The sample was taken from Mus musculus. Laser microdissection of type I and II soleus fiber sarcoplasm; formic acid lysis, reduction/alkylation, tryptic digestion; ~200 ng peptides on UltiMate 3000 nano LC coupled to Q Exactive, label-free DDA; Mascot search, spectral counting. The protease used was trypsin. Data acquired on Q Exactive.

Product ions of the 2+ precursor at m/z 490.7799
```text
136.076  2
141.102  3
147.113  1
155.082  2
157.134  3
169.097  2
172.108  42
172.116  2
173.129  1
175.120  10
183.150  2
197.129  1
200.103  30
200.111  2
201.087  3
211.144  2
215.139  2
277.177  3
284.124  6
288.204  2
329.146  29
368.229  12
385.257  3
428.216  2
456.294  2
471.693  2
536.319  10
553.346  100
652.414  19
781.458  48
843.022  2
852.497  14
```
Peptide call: [Carbamidomethyl]-AAEVPAPIR - strong, 85% or anything else - very weak, 15%
Mass error: +0.2 ppm; Explained intensity: 93%; Bond coverage: 8 of 8; Precursor neutral mass: 979.545 Da
Fragment ions:
int PA-28: 141.102
int PA: 169.097
a_2: 172.108
y_1: 175.120
int PI-28: 183.150
int VP: 197.129
b_2: 200.103
int AE: 201.087
int PI: 211.144
y_5^2: 277.177
y_2: 288.204
b_3: 329.146
y_3-17: 368.229
y_3: 385.257
b_4: 428.216
y_4: 456.294
y_5-17: 536.319
y_5: 553.346
y_6: 652.414
y_7: 781.458
y_8: 852.497